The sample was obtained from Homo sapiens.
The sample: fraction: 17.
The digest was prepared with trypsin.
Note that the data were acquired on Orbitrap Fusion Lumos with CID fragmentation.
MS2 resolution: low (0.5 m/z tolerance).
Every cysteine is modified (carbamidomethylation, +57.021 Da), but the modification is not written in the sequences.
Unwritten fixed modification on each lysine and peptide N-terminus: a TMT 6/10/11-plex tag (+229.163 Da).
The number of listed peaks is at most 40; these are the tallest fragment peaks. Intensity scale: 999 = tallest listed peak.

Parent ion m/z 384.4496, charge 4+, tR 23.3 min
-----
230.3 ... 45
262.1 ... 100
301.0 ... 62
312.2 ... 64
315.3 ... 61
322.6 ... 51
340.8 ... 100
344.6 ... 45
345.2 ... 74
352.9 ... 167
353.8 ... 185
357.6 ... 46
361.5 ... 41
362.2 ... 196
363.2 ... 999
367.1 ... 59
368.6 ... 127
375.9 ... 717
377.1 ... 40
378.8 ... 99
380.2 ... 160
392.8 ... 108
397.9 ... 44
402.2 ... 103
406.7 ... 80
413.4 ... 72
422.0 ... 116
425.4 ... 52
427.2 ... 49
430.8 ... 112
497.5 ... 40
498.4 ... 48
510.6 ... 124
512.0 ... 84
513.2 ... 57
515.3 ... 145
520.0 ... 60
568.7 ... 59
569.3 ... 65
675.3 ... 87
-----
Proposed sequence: N[Deamidated]GLCHPLNHSR, 98%
Modifications: deamidation on N1; Formula: C61[13C]4H104N21[15N]O19S; Precursor error: +1.3 ppm; Taxon: Homo sapiens
Explained peaks: 262.1 = y(2), 345.2 = b(1), 362.2 = y(6) 2+, 378.8 = y(9) 3+, 380.2 = precursor-H2O 4+, 402.2 = b(2), 406.7 = b(5) 2+, 430.8 = y(7) 2+, 510.6 = y(8) 2+, 512.0 = b(7) 2+, 513.2 = y(4), 515.3 = b(3), 675.3 = b(4)